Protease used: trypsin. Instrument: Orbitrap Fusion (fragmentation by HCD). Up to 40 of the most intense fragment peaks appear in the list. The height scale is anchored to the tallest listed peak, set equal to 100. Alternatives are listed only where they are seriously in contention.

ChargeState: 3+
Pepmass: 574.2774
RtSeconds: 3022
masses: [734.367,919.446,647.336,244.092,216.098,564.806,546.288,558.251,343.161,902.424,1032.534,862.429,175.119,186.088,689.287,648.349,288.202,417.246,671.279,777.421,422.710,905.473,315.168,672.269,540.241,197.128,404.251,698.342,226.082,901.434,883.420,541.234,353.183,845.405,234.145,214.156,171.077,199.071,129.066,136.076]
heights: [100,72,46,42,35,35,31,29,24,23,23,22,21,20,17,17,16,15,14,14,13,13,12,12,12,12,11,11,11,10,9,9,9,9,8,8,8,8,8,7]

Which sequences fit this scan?
NEVNTMLGQSTEELR
Confidence: secure

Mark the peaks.
175.119 is y1, 186.088 is internal GQ, 216.098 is a2, 226.082 is b2-H2O, 244.092 is b2, 288.202 is y2, 315.168 is a3, 343.161 is b3, 417.246 is y3, 422.710 is y7-H2O 2+, 540.241 is b5-H2O, 546.288 is y4, 558.251 is b5, 647.336 is y5, 671.279 is b6-H2O, 672.269 is b6-NH3, 689.287 is b6, 734.367 is y6, 845.405 is y7-NH3, 862.429 is y7, 901.434 is y8-H2O, 902.424 is y8-NH3, 919.446 is y8, 1032.534 is y9

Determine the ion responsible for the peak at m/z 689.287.
The peak at m/z 689.287 is assigned to b6, which represents the first 6 residues (NEVNTM), charge 1+.

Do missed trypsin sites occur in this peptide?
Zero missed sites.

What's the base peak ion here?
m/z 734.367 is labelled y6, which refers to the last 6 residues (STEELR), charge 1+.

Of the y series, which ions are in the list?
y1, y2, y3, y4, y5, y6, y7, y8 and y9.